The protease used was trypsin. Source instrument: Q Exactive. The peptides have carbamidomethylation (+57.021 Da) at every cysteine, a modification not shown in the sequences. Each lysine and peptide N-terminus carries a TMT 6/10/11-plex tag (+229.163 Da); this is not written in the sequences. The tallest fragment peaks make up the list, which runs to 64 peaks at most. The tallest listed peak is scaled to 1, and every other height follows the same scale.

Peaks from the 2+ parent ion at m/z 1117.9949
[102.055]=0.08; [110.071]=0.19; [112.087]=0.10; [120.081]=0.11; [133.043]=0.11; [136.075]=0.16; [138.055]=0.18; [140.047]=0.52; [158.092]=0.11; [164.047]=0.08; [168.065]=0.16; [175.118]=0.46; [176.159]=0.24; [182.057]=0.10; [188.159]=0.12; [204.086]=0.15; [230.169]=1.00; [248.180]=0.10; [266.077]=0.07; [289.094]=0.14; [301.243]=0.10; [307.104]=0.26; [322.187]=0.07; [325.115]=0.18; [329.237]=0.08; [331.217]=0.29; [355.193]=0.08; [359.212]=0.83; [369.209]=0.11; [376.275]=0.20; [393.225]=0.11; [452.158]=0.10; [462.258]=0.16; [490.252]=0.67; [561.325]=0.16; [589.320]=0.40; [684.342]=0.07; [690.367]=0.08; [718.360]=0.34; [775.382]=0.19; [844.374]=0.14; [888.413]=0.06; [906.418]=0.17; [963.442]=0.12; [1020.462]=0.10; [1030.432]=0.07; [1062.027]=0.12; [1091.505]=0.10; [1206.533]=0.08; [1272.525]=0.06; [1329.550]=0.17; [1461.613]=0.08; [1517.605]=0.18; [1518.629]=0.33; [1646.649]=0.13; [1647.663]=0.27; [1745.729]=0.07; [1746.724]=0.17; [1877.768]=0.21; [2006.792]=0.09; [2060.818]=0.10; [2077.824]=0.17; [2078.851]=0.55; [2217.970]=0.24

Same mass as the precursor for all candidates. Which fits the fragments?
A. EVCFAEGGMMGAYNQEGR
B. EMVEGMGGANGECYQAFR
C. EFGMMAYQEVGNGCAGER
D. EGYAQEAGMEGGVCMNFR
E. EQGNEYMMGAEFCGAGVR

B

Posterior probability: 99%
Fragment matches:
175.118	y(1)
322.187	y(2)
393.225	y(3)
684.342	y(5)
844.374	y(6)
1030.432	y(8)
1272.525	y(11)
1329.550	y(12)
1517.605	y(14)
1646.649	y(15)
1745.729	y(16)
359.212	b(1)
490.252	b(2)
589.320	b(3)
718.360	b(4)
775.382	b(5)
906.418	b(6)
963.442	b(7)
1020.462	b(8)
1091.505	b(9)
158.092	y(1)-NH3
888.413	b(6)-H2O
331.217	a(1)
462.258	a(2)
561.325	a(3)
690.367	a(4)
452.158	internal-CYQ
102.055	Imm-E
112.087	Imm-R-NH3
120.081	Imm-F
133.043	Imm-C(cam)
136.075	Imm-Y
230.169	cleaved tag